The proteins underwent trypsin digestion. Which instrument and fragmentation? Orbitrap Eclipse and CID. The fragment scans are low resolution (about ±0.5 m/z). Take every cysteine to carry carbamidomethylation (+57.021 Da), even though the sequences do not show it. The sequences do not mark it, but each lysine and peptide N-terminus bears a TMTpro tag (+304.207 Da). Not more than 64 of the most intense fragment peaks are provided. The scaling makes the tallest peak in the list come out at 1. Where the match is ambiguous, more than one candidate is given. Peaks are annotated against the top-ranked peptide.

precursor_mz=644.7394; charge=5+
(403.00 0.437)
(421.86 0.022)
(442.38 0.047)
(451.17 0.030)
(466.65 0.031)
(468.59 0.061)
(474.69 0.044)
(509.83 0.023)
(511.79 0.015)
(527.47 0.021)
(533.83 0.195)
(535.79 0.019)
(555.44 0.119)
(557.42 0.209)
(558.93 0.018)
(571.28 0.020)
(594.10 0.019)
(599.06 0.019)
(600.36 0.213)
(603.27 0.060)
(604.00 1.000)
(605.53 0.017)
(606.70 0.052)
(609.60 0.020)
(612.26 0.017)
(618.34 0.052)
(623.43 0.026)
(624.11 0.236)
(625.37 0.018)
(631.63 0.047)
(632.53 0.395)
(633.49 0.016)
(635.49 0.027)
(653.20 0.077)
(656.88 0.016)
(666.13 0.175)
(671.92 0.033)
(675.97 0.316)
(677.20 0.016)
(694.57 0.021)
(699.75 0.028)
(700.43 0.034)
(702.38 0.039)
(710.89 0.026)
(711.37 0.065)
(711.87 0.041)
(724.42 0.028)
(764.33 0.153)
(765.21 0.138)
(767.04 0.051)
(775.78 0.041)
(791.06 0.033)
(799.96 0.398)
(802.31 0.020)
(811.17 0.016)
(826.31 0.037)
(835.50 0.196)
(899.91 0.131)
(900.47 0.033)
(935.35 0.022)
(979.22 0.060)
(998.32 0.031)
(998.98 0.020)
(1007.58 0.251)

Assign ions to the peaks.
555.44 is y4++, 604.00 is y5++ +P, 632.53 is y6++ +G, 675.97 is y7++ +S, 403.00 is b5++, 764.33 is b12++, 799.96 is b13++ +A, 835.50 is b14++ +A, 899.91 is b15++ +E, 1007.58 is b18++ +ASG

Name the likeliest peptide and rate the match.
NQEAGHEAAGEEAAEASGPPEKK
Estimated probability: 99%

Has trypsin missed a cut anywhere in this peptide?
Yes, 1: after K22.

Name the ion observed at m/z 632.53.
What appears at m/z 632.53 is y6++, namely the last 6 residues (GPPEKK), charge 2+.

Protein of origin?
Cell growth-regulating nucleolar protein (Lyar, Q08288), residues 223 to 245.

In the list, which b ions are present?
b5, b12, b13, b14, b15 and b18.